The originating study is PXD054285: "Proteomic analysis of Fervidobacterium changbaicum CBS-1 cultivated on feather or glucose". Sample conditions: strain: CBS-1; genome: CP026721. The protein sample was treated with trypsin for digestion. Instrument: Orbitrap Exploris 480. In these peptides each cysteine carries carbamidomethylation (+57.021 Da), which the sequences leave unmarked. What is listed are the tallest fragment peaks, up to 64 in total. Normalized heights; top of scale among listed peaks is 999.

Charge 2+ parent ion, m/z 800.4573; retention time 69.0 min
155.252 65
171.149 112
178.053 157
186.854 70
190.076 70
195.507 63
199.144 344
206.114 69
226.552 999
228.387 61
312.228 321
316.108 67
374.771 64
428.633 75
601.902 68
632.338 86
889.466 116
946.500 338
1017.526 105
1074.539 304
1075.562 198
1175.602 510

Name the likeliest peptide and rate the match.
VVLITGAGGSIGSEIAR (confident)

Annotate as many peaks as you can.
632.34 y6
889.47 y9
946.50 y10
1017.53 y11
1074.54 y12
1175.60 y13
199.14 b2
312.23 b3
171.15 a2